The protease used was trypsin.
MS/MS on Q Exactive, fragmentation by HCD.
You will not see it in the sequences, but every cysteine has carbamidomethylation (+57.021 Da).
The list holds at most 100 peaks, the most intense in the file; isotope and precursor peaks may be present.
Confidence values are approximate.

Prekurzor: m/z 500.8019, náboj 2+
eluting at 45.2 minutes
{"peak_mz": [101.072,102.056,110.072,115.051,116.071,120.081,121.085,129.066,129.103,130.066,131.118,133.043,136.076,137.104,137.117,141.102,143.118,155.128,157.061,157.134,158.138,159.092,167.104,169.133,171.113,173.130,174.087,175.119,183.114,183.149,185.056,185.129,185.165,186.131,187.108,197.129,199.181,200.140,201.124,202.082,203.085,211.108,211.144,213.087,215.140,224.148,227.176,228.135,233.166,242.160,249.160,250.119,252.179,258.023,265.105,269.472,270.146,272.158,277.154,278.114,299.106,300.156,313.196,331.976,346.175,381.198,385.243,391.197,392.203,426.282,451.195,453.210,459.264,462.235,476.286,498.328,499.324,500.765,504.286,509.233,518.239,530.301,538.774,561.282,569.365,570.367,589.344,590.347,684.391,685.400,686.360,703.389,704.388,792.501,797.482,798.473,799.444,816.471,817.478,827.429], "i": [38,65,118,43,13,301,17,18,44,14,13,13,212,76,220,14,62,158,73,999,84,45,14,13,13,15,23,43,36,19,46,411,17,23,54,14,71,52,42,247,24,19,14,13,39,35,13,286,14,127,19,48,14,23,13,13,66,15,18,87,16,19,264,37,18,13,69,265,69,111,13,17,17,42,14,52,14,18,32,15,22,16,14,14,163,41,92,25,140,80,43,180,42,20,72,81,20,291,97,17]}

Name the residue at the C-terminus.
Lysine, i.e. K.

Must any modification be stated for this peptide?
Yes, a heavy SILAC label on K9.

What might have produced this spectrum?
AILNYIASK(+8.01) (near certain, 99%)

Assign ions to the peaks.
mz,ion
155.128,y1
242.160,y2
313.196,y3
426.282,y4
589.344,y5
703.389,y6
816.471,y7
185.129,b2
137.117,y1-H2O
224.148,y2-H2O
686.360,y6-NH3
799.444,y7-NH3
157.134,a2
199.181,int. IL-CO
200.140,int. LN-CO
227.176,int. IL
228.135,int. LN
249.160,int. YI-CO
250.119,int. NY-CO
277.154,int. YI
278.114,int. NY
391.197,int. LNY
462.235,int. NYIA
504.286,int. ILNY
136.076,Y immonium
158.138,a2 13C
186.131,b2 13C
392.203,int. LNY 13C
590.347,y5 13C
704.388,y6 13C
817.478,y7 13C

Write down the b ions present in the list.
b2.

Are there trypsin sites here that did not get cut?
Count: 0.

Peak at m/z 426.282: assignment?
m/z 426.282 is y4: the last 4 residues (IASK), charge 1+.